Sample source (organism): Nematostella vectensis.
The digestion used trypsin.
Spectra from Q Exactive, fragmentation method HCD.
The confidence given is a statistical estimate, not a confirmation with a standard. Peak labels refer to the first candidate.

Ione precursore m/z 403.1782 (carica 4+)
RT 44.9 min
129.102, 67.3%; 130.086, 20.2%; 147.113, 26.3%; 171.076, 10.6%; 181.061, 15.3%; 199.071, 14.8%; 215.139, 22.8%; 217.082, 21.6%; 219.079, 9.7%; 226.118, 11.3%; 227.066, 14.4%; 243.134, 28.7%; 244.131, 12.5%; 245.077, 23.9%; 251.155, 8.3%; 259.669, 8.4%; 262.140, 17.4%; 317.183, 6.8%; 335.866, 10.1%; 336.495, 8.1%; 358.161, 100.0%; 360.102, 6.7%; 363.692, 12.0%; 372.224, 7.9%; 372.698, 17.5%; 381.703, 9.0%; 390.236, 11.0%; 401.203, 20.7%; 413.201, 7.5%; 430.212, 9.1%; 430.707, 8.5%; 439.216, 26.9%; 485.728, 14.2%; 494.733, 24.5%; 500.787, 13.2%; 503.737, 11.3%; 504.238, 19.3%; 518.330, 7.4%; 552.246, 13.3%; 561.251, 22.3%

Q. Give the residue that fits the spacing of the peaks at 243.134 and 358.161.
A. Gap of 115.027 observed, consistent with residue mass 115.027 for aspartate (D).

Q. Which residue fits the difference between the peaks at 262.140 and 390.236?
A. The two peaks differ by 128.096; this matches lysine (K), residue mass 128.095.

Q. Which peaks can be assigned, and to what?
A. 358.161 -> b3; 129.102 -> y1-H2O; 243.134 -> b2; 439.216 -> y7^2+; 147.113 -> y1; 494.733 -> y8-H2O^2+; 245.077 -> internal ED; 215.139 -> a2; 561.251 -> y9^2+; 217.082 -> internal ED-CO; 130.086 -> y1-NH3; 372.698 -> y6-H2O^2+; 262.140 -> y2; 227.066 -> internal ED-H2O; 552.246 -> y9-H2O^2+; 244.131 -> y2-H2O; 503.737 -> y8^2+; 390.236 -> y3; 430.212 -> y7-H2O^2+; 381.703 -> y6^2+; 430.707 -> y7-NH3^2+; 259.669 -> y4^2+; 251.155 -> y4-NH3^2+; 372.224 -> y3-H2O; 518.330 -> y4; 317.183 -> y5^2+; 360.102 -> internal DED

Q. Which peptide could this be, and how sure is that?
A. IEDMDEDEDKKDK (secure)

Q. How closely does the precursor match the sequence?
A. Calculated m/z 403.1779 implies an error of +0.7 ppm.